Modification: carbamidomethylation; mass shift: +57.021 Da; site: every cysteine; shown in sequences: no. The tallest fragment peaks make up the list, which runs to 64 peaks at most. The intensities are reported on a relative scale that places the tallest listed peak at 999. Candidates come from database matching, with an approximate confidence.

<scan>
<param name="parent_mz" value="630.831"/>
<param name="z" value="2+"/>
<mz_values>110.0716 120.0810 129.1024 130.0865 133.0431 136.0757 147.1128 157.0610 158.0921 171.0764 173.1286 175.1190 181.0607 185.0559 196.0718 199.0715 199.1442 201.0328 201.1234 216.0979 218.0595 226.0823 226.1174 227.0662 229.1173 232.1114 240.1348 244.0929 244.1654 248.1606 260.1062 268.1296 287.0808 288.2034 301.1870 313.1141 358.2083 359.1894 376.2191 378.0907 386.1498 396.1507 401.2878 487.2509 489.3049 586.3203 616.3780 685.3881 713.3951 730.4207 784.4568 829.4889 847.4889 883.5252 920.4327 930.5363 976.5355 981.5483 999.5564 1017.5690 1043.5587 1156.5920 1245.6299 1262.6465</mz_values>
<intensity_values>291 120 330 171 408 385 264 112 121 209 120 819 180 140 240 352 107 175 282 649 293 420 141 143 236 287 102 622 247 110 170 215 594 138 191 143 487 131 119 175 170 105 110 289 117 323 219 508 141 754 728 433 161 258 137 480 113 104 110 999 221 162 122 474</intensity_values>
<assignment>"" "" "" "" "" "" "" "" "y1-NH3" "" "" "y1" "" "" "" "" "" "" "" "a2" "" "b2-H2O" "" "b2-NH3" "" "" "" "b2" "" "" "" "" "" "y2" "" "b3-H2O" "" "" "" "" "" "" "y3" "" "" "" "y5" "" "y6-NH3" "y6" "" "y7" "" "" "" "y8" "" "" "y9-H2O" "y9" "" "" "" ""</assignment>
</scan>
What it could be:
1) NESTVNNTLLR | 99%
PTMs: none; Calculated monoisotopic mass: 1259.6470 Da; Share of listed intensity explained: 36%; Backbone bonds with an ion: 8 of 10; Measured neutral mass: 1259.647 Da

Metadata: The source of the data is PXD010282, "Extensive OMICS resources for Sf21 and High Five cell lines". Organisms in this study: Spodoptera frugiperda and Trichoplusia ni. Recorded for this sample: strain: Sf21; material: cells; extract: tryptic peptides, high pH reversed-phase prefractionated; method: MaxQuant Andromeda peak list, HCD FTMS. Digest: trypsin. Fragment peaks have been charge-reduced to 1+ wherever their charge could be determined.